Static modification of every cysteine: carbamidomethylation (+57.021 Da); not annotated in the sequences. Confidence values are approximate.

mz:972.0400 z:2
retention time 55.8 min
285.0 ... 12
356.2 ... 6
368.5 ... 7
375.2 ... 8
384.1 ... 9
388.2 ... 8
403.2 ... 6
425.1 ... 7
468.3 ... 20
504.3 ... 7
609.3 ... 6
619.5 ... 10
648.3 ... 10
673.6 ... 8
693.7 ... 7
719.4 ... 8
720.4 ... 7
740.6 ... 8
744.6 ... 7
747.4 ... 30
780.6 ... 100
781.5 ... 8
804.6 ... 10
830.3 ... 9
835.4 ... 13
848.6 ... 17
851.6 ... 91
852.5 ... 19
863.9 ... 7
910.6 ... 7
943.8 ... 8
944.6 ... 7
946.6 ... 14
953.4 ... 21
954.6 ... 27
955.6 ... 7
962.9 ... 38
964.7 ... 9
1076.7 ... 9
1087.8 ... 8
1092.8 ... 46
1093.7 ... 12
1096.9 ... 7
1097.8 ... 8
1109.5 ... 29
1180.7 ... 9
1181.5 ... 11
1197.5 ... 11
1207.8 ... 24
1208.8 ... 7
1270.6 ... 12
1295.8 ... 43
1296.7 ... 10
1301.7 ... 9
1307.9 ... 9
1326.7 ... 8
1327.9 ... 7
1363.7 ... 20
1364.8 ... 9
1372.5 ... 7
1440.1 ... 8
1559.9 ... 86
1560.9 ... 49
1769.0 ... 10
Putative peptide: ANVVPVGVDQLPHIEVTR
ID confidence: 99%
Mods: none | Error: +0.9 ppm | Matched intensity: 55% | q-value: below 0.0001 | Measured neutral mass: 1942.065 Da | Order not fixed by the main ion series: A1-V3, P5-V6, G7-V8, L11-H13, V16-T17
Fragment ions: 356.2 -> a4 | 375.2 -> y3 | 504.3 -> y4 | 609.3 -> a7 | 619.5 -> b7-H2O | 673.6 -> y12-H2O++ | 719.4 -> b8-NH3 | 780.6 -> y14++ | 830.3 -> y15++ | 851.6 -> y7 or b9 | 946.6 -> y8-H2O | 962.9 -> precursor-H2O++ | 964.7 -> y8 | 1092.8 -> y9 | 1093.7 -> y9 13C | 1207.8 -> y10 | 1208.8 -> y10 13C | 1326.7 -> b13 | 1363.7 -> y12 | 1364.8 -> y12 13C | 1559.9 -> y14 | 1560.9 -> y14 13C | 1769.0 -> b17

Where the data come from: The sample is from Cutibacterium granulosum DSM 20700. The proteins had been digested by trypsin. Setup: Orbitrap Fusion Lumos, CID. Fragment tolerance: 0.5 m/z.